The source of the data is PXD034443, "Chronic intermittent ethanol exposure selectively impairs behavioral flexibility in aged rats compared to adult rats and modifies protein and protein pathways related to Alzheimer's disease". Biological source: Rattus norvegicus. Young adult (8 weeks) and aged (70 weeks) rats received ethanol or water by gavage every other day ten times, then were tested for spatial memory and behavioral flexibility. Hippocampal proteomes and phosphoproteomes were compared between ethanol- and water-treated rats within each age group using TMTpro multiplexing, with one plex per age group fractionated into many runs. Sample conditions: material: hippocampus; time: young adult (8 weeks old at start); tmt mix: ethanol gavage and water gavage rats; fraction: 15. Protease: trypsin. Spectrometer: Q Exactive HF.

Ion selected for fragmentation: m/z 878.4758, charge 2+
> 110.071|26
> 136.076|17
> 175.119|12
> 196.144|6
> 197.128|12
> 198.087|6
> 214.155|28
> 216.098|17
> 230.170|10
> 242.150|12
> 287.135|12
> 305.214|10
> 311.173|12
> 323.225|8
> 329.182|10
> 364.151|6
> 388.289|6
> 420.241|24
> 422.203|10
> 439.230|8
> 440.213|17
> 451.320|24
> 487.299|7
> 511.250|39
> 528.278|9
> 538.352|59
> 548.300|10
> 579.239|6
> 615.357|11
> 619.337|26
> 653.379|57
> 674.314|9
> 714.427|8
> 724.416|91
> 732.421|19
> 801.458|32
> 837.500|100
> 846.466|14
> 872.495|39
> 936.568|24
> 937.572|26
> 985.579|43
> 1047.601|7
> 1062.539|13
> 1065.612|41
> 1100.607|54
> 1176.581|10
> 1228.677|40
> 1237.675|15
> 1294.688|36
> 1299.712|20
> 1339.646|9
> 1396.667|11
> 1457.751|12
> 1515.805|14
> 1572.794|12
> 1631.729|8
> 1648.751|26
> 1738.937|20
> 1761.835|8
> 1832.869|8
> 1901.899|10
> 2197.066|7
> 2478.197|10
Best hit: QISQAYEVLADSK[TMTpro], 0.99
Theoretical neutral mass: 1754.9375 Da | Intensity explained: 53% | Cleavages seen: 11 of 12 | From protein: DnaJ homolog subfamily A member 1 (Dnaja1, P63036) | Residues: 47-59 | Organism: Rattus norvegicus | Order taken from the database: Q1-I2
Explained peaks: imm. Y (136.076) | internal SQ-H2O (198.087) | a(2) (214.155) | internal SQ (216.098) | b(2) (242.150) | internal SQA (287.135) | cleaved tag (305.214) | b(3)-H2O (311.173) | b(3) (329.182) | internal AYE (364.151) | b(4)-H2O (439.230) | b(4)-NH3 (440.213) | y(1) (451.320) | b(5)-NH3 (511.250) | b(5) (528.278) | y(2) (538.352) | y(3) (653.379) | b(6)-NH3 (674.314) | y(4) (724.416) | y(5) (837.500) | y(6) (936.568) | y(6) iso1 (937.572) | y(7)-H2O (1047.601) | y(7) (1065.612) | y(8) (1228.677) | y(9) (1299.712)